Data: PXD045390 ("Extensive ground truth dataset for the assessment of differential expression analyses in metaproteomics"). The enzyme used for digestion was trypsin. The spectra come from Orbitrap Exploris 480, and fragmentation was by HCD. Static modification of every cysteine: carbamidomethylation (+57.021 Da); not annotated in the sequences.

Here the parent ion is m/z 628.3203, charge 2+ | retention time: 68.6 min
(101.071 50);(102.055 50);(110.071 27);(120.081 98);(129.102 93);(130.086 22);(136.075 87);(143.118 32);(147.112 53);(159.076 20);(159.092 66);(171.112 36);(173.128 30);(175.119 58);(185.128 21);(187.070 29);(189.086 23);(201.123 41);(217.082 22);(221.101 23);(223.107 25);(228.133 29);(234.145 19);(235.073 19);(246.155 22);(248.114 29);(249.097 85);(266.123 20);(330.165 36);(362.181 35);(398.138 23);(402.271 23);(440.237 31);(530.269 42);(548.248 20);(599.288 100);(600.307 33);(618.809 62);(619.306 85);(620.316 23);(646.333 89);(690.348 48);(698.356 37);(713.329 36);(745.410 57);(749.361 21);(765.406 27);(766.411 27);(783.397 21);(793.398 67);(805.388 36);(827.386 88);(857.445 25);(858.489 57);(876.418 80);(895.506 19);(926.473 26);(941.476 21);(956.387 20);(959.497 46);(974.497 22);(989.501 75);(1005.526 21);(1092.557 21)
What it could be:
  YSM(+15.99)LVEDGVVK: 90%
Calculated mass: 1254.6166 Da
Share of listed intensity explained: 27%
Bonds covered: 7 of 10
Residues the ladder does not order: E6-D7, G8-V10
Peaks accounted for:
(101.071 50) (?);(102.055 50) (imm. E);(110.071 27) (?);(120.081 98) (?);(129.102 93) (y1-H2O);(130.086 22) (y1-NH3);(136.075 87) (imm. Y);(143.118 32) (?);(147.112 53) (y1);(159.076 20) (?);(159.092 66) (?);(171.112 36) (?);(173.128 30) (?);(175.119 58) (?);(185.128 21) (?);(187.070 29) (?);(189.086 23) (?);(201.123 41) (?);(217.082 22) (?);(221.101 23) (?);(223.107 25) (a2);(228.133 29) (?);(234.145 19) (?);(235.073 19) (?);(246.155 22) (?);(248.114 29) (?);(249.097 85) (?);(266.123 20) (?);(330.165 36) (?);(362.181 35) (?);(398.138 23) (b3);(402.271 23) (y4);(440.237 31) (?);(530.269 42) (?);(548.248 20) (?);(599.288 100) (?);(600.307 33) (?);(618.809 62) (?);(619.306 85) (p-H2O^2);(620.316 23) (?);(646.333 89) (y6);(690.348 48) (?);(698.356 37) (?);(713.329 36) (?);(745.410 57) (y7);(749.361 21) (?);(765.406 27) (?);(766.411 27) (?);(783.397 21) (?);(793.398 67) (?);(805.388 36) (?);(827.386 88) (?);(857.445 25) (?);(858.489 57) (y8);(876.418 80) (?);(895.506 19) (?);(926.473 26) (?);(941.476 21) (?);(956.387 20) (?);(959.497 46) (?);(974.497 22) (?);(989.501 75) (?);(1005.526 21) (y9);(1092.557 21) (y10)